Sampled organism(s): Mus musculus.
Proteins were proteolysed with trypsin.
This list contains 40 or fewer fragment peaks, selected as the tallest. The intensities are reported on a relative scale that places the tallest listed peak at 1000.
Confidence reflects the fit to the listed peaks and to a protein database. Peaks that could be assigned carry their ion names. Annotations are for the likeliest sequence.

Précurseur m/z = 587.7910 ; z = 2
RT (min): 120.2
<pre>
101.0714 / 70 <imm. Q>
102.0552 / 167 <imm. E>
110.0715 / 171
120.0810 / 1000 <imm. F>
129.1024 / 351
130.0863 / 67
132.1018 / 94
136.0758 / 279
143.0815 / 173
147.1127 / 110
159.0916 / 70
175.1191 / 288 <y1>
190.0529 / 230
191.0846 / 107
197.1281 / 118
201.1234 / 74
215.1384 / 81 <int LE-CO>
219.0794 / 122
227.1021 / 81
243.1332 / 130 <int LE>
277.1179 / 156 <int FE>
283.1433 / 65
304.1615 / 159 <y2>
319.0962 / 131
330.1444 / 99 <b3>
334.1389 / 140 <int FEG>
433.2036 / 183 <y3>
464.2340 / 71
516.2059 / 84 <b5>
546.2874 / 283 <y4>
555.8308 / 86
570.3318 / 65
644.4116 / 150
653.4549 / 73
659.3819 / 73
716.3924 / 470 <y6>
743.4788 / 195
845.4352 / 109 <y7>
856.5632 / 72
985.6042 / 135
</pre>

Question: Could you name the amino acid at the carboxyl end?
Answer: The residue is arginine (R).

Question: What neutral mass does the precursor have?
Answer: Multiplying (m/z − 1.00728) by 2 gives a neutral mass of 1173.567 Da.

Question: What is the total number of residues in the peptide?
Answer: The peptide is 10 residues long.

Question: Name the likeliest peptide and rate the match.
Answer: [Gln->pyro-Glu]-QAFEGLLEER - 99%

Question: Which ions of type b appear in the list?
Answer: b3 and b5.

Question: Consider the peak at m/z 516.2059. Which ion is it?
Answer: The peak at m/z 516.2059 belongs to b5, i.e. the first 5 residues (QAFEG), charge 1+.

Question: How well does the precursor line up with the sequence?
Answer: With a calculated m/z of 587.7906, the error comes to +0.7 ppm.